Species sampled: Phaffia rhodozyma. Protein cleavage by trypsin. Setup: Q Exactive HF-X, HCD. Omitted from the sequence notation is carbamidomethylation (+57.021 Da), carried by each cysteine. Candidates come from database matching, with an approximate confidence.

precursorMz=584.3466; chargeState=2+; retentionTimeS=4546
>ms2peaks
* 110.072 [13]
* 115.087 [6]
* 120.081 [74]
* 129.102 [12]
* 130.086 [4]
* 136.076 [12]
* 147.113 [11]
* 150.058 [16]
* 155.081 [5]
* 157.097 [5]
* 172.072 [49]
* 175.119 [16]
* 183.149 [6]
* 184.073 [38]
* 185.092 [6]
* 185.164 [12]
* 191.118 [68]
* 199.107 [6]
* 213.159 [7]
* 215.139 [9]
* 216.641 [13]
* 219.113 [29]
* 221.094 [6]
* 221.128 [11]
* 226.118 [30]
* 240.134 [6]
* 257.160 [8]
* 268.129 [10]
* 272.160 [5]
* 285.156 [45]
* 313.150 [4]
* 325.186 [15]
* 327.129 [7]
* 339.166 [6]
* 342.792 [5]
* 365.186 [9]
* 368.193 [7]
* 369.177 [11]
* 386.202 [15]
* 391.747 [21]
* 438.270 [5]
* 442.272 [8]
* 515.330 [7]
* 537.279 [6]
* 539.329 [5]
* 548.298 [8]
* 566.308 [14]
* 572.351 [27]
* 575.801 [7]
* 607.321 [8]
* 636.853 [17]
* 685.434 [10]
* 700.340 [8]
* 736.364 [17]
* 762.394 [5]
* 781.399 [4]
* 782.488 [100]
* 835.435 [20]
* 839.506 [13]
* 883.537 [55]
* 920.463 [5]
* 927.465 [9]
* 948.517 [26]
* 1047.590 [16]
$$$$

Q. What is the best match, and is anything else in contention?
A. NGITPLGGLVAR - near certain

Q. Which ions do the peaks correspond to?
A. b2 (172.07), y1 (175.12), a3 (257.16), b3-17 (268.13), int GIT (272.16), b3 (285.16), int PLGG (325.19), b4-18 (368.19), b4-17 (369.18), b4 (386.20), y8^2 (391.75), int PLGGL (438.27), y9^2 (442.27), y5 (515.33), y6 (572.35), y7 (685.43), y8 (782.49), y9 (883.54)

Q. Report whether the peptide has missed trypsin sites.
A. None were missed.

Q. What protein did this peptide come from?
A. homocitrate synthase (A0A0F7SHU4), residues 298 to 309.

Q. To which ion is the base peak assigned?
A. mz=782.488; ion=y8; description=the last 8 residues (PLGGLVAR), charge 1+

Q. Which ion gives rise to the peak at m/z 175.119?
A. m/z 175.119 is due to y1, that is, the last residue (R), charge 1+.